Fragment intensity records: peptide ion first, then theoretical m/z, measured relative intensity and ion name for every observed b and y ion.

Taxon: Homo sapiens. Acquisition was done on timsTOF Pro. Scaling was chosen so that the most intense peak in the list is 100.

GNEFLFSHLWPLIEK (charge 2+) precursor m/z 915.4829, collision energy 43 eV
276.155 [34] (y2), 301.114 [46] (b3), 389.239 [43] (y3), 448.183 [38] (b4), 502.324 [40] (y4), 561.267 [18] (b5)
599.376 [100] (y5), 708.335 [33] (b6), 785.456 [29] (y6), 795.367 [7] (b7), 898.540 [19] (y7), 932.426 [37] (b8)
1035.599 [34] (y8), 1045.510 [43] (b9), 1122.631 [36] (y9), 1231.589 [10] (b10), 1269.699 [15] (y10), 1441.726 [43] (b12)
1554.810 [29] (b13)

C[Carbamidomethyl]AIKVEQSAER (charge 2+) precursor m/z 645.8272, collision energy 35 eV
232.075 [53] (b2), 304.162 [56] (y2), 345.159 [35] (b3), 375.199 [45] (y3), 462.231 [44] (y4), 473.254 [7] (b4)
572.323 [23] (b5), 590.289 [34] (y5), 701.365 [39] (b6), 719.332 [100] (y6), 818.400 [87] (y7), 829.424 [21] (b7)
946.495 [66] (y8), 987.493 [31] (b9), 1059.579 [28] (y9)

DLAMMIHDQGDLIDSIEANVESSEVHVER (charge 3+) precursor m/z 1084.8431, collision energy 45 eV
300.155 [50] (b3), 403.230 [47] (y3), 431.196 [19] (b4), 536.257 [29] (y9^2), 540.289 [58] (y4), 556.747 [33] (b10^2)
562.236 [19] (b5), 614.260 [49] (b11^2), 639.357 [26] (y5), 642.813 [100] (y11^2), 670.802 [21] (b12^2), 675.320 [10] (b6)
742.852 [21] (y13^2), 768.400 [41] (y6), 828.374 [19] (b15^2), 842.910 [17] (y15^2), 855.432 [35] (y7), 900.424 [11] (y16^2)
942.464 [17] (y8), 949.437 [8] (b17^2), 1041.977 [9] (b19^2), 1055.465 [54] (b9), 1071.506 [69] (y9), 1091.511 [22] (b20^2)
1199.549 [22] (b22^2), 1221.075 [55] (y22^2), 1289.604 [31] (y23^2), 1340.597 [29] (b12), 1346.146 [21] (y24^2), 1484.698 [50] (y13)

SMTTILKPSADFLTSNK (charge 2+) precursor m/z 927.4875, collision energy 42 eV
320.127 [45] (b3), 421.175 [18] (b4), 449.235 [44] (y4), 534.259 [55] (b5), 647.343 [44] (b6), 1079.537 [100] (y10)
1320.716 [20] (y12)

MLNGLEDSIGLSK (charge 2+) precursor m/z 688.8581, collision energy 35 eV
234.145 [100] (y2), 245.132 [34] (b2), 347.229 [16] (y3), 359.175 [15] (b3), 404.250 [44] (y4), 416.196 [38] (b4)
517.334 [43] (y5), 529.280 [32] (b5), 604.366 [41] (y6), 658.323 [36] (b6), 719.393 [23] (y7), 848.436 [44] (y8)
860.382 [58] (b8), 961.520 [15] (y9), 1018.542 [88] (y10), 1030.487 [18] (b10), 1132.584 [53] (y11), 1143.571 [15] (b11)
1245.668 [25] (y12)

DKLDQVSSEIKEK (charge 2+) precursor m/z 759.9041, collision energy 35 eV
244.129 [10] (b2), 276.155 [28] (y2), 404.250 [38] (y3), 472.240 [55] (b4), 517.334 [36] (y4), 600.299 [100] (b5)
646.377 [11] (y5), 699.367 [44] (b6), 733.409 [43] (y6), 820.441 [83] (y7), 873.431 [36] (b8), 919.509 [69] (y8)
1047.568 [22] (y9), 1115.558 [11] (b10), 1162.595 [43] (y10), 1243.653 [35] (b11)

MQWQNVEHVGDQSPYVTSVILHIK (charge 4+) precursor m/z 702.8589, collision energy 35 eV
260.106 [76] (b2), 397.256 [47] (y3), 510.340 [51] (y4), 527.232 [64] (b8^2), 574.244 [19] (b4), 623.424 [49] (y5)
635.382 [65] (y11^2), 678.898 [69] (y12^2), 688.287 [18] (b5), 722.492 [35] (y6), 726.820 [72] (b12^2), 770.336 [73] (b13^2)
787.356 [76] (b6), 809.524 [100] (y7), 900.394 [99] (b15^2), 910.572 [91] (y8), 916.398 [49] (b7), 1009.640 [96] (y9)
1053.457 [15] (b8), 1118.092 [43] (y20^2)

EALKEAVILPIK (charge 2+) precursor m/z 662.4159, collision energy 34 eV
357.250 [100] (y3), 470.334 [35] (y4), 571.309 [8] (b5), 642.346 [8] (b6), 741.414 [8] (b7), 753.523 [9] (y7)
854.498 [19] (b8), 882.566 [10] (y8), 967.582 [40] (b9), 1010.661 [34] (y9)